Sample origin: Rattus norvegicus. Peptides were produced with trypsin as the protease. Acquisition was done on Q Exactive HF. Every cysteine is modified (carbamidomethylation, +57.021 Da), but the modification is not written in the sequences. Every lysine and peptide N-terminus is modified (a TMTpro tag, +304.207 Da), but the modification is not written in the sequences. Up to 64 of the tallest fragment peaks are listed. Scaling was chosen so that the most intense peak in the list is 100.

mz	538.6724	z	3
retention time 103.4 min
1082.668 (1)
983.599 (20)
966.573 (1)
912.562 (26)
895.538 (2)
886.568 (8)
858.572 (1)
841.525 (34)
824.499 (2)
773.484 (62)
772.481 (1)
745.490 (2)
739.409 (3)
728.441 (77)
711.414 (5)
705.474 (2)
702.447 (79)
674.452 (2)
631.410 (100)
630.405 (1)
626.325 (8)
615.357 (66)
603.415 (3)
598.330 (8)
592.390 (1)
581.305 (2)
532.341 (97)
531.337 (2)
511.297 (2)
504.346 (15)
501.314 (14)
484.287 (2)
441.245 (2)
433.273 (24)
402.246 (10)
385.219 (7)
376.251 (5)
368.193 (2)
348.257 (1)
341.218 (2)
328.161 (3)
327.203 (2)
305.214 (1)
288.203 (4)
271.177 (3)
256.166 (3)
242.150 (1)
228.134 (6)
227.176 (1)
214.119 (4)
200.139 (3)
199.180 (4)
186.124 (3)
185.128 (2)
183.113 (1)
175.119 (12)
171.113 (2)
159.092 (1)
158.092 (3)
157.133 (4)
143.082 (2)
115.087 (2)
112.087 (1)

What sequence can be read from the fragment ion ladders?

At charge 3+, a precursor m/z of 538.6724 gives a neutral mass of 1612.995 Da.

y ladder from the C-terminus, baseline water + proton = 19.018:
y1 175.119: +156.101 = R
y2 288.203: +113.084 = L/I
y3 402.246: +114.043 = N
y4 501.314: +99.068 = V
y5 615.357: +114.043 = N
y6 728.441: +113.084 = L/I
y7 841.525: +113.084 = L/I
y8 912.562: +71.037 = A
y9 983.599: +71.037 = A
y10 1082.668: +99.069 = V
From the final y ion to the full peptide (MH+): 531.33 = a gap consistent with A + R, or L/I + N, or Q + V, after taking off the terminal +304.21

With a proton (1.007) as the starting point, the b ladder from the N-terminus reads:
b1 376.251: +375.244 = A with the terminal +304.21
b2 433.273: +57.022 = G
b3 532.341: +99.068 = V
b4 631.410: +99.069 = V
b5 702.447: +71.037 = A
b6 773.484: +71.037 = A
b7 886.568: +113.084 = L/I

matched_peptide = AGVVAALLNVNLR; calculated_mass = 1612.995 Da. These steps cannot tell L from I.

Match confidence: 0.99
Peak annotations:
ion	m/z
y(1)	175.119
y(2)	288.203
y(3)	402.246
y(4)	501.314
y(5)	615.357
y(6)	728.441
y(7)	841.525
y(8)	912.562
y(9)	983.599
y(10)	1082.668
b(1)	376.251
b(2)	433.273
b(3)	532.341
b(4)	631.410
b(5)	702.447
b(6)	773.484
b(7)	886.568
y(1)-NH3	158.092
y(2)-NH3	271.177
y(3)-NH3	385.219
y(4)-NH3	484.287
y(5)-NH3	598.330
y(6)-NH3	711.414
y(7)-NH3	824.499
y(8)-NH3	895.538
y(9)-NH3	966.573
a(1)	348.257
a(3)	504.346
a(4)	603.415
a(5)	674.452
a(6)	745.490
a(7)	858.572
int(AA-CO)	115.087
int(AA)	143.082
int(AL-CO)	157.133
int(VA)	171.113
int(AL)	185.128
int(NV-CO)	186.124
int(LL-CO)	199.180
int(LN-CO)	200.139
int(NV)	214.119
int(LL)	227.176
int(LN)	228.134
int(VAA)	242.150
int(GVV)	256.166
int(LNV)	327.203
int(NVN)	328.161
int(LLN)	341.218
int(LNVN)	441.245
imm R-NH3	112.087
intact tag	305.214